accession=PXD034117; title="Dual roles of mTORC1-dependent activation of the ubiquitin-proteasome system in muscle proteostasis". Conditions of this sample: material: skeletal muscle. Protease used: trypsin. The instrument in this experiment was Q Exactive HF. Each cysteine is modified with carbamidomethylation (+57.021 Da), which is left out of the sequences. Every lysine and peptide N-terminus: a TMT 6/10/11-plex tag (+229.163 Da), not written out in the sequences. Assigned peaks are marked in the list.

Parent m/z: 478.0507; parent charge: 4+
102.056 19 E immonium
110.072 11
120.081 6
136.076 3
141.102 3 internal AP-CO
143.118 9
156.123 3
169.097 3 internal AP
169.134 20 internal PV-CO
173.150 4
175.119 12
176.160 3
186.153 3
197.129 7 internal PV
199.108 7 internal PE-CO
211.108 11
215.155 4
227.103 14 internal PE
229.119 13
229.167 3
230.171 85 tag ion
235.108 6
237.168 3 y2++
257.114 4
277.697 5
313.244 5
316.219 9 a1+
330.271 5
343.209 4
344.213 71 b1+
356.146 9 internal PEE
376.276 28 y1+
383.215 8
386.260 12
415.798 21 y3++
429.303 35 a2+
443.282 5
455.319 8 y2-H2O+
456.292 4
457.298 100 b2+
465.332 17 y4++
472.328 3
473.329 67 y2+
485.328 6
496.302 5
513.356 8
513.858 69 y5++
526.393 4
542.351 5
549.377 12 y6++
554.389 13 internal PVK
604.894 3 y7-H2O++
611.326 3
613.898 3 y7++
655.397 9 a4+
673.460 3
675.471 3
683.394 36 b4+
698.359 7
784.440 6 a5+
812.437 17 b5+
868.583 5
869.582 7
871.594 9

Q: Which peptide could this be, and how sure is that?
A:
- NIPEEAPVKPK	0.99

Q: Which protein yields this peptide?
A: NAD(P) transhydrogenase, mitochondrial (Nnt, Q61941), residues 443 to 453.

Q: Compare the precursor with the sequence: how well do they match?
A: The computed m/z is 478.0486; the error is therefore +4.4 ppm.

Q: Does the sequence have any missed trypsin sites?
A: Missed sites: 0.

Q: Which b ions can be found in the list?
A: b1, b2, b4 and b5.